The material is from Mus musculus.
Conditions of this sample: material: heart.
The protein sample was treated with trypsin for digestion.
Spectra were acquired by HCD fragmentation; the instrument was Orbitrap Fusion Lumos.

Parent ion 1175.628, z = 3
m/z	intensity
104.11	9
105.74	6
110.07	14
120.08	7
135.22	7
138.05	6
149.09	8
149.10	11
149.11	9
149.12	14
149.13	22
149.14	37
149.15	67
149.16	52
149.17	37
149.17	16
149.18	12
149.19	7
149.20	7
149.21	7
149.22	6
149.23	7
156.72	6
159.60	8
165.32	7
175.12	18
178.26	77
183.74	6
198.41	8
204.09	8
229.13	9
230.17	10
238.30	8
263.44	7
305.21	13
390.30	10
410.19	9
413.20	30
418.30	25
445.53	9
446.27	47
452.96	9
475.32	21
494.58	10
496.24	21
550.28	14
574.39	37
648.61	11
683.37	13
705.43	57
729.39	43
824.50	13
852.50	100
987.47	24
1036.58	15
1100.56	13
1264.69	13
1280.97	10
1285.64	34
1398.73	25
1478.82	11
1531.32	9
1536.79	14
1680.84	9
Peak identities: 175.12: y1, 446.27: y4, 729.39: y7, 987.47: y9, 1100.56: y10, 1285.64: y12, 1398.73: y13, 418.30: b1, 475.32: b2, 574.39: b3, 705.43: b4, 852.50: b5, 1036.58: b7, 1264.69: b9, 1478.82: b11, 229.13: y2-NH3, 1531.32: b26-H2O 2+, 390.30: a1, 824.50: a5, 413.20: int. PSLD, 110.07: immonium H, 120.08: immonium F, 305.21: tag ion
Leading candidate: [+304.2071]-LGVMFPSLDTLVLANNHLNAIEEPADSLAR
Match probability: 0.99
Mods: a TMTpro tag on the N-terminus
Formula: C150[13C]7H255N39[15N]2O48S
Monoisotopic mass: 3523.8669 Da
Explained intensity: 49%
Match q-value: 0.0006
Species: Mus musculus
Observed mass: 3523.862 Da